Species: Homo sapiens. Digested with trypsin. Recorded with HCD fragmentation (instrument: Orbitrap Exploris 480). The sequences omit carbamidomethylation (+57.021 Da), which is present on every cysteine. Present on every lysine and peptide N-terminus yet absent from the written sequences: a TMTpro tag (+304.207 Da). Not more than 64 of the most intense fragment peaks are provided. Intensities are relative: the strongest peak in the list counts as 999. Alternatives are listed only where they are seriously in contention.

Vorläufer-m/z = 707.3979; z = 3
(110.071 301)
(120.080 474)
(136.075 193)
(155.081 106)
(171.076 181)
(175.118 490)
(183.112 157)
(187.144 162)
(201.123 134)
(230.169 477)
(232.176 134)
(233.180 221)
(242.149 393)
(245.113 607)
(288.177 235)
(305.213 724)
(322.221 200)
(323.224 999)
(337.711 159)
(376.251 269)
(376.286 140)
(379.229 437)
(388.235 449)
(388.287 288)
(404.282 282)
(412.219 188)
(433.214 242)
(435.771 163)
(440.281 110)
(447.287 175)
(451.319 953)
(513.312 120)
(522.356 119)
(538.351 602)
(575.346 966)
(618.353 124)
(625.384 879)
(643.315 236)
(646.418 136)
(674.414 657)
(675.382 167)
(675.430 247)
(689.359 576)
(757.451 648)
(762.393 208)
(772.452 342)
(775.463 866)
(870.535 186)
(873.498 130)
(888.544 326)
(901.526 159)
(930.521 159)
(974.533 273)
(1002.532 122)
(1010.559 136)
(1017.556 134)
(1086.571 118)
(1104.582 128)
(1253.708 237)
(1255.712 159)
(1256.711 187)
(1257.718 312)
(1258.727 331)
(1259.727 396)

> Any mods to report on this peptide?
No.

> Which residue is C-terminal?
It is lysine (K).

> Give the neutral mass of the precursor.
With 1.00728 as the proton mass, (m/z − 1.00728) × 3 = 2119.172 Da.

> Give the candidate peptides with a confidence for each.
#1 AAQVTIQSSGTFSSK | 0.99

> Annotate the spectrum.
| m/z | ion |
|---|---|
| 575.346 | b3 |
| 451.319 | y1 |
| 625.384 | y3 |
| 775.463 | b5 |
| 305.213 | cleaved tag |
| 674.414 | b4 |
| 757.451 | b5-H2O |
| 538.351 | y2 |
| 120.080 | immonium F |
| 772.452 | y4 |
| 888.544 | b6 |
| 376.251 | b1 |
| 870.535 | b6-H2O |
| 447.287 | b2 |
| 930.521 | y6 |
| 646.418 | a4 |
| 1017.556 | y7 |
| 873.498 | y5 |
| 1104.582 | y8 |
| 1086.571 | y8-H2O |

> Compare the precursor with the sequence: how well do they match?
The calculated value is m/z 707.3996, and the resulting error is -2.4 ppm.

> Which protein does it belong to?
Alpha-2-macroglobulin (A2M, P01023), residues 1275 to 1289.

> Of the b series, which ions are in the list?
b1, b2, b3, b4, b5 and b6.

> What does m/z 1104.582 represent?
mz=1104.582; ion=y8; description=the last 8 residues (SSGTFSSK), charge 1+